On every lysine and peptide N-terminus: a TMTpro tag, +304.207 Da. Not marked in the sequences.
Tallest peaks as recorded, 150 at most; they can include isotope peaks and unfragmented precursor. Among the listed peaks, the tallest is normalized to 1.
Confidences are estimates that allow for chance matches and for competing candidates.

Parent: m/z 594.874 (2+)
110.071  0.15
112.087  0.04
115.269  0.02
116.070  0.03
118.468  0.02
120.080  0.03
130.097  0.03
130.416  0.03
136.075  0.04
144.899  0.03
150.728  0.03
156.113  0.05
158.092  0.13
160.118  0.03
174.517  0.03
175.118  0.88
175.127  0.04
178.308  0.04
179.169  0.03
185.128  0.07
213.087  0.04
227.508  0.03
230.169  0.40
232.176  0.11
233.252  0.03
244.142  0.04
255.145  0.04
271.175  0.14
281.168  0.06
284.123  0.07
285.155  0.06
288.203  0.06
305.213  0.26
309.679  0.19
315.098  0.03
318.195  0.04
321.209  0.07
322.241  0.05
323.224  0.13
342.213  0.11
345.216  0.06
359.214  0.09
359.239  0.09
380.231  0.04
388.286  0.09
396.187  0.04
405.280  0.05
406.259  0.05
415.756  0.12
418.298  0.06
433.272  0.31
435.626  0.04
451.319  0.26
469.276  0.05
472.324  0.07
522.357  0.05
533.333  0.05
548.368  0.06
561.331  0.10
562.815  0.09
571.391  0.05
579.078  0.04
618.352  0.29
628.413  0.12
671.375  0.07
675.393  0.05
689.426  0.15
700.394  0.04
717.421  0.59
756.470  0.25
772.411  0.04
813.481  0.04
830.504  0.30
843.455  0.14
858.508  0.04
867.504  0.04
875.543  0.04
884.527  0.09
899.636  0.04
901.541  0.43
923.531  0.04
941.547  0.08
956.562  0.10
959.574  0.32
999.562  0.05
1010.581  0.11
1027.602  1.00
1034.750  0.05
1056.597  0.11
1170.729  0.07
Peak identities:
y_1 175.118
b_4 717.421
b_6 901.541
b_1 433.272
b_5 830.504
b_3 618.352
cleaved tag 305.213
y_7 756.470
a_4 689.426
y_2-NH3 271.175
y_1-NH3 158.092
y_6 628.413
y_3-NH3 342.213
b_2 561.331
y_3 359.239
internal LA 185.128
y_4 472.324
y_2 288.203
internal QGV 285.155
a_1 405.280
a_2 533.333
y_5 571.391
immonium R-NH3 112.087
b_5-NH3 813.481
b_4-NH3 700.394
Peptide: QQGVLALR
Certainty: very high
Also possible: n/a
Mods: only the fixed ones | Theoretical neutral mass: 1187.7311 Da | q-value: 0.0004 | Protein match: Methionine--tRNA ligase, cytoplasmic (Mars1, Q68FL6) | Organism: Mus musculus | Neutral mass: 1187.733 Da

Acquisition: Source organism: Mus musculus. Proteolytic enzyme: trypsin. Instrument | Orbitrap Fusion Lumos.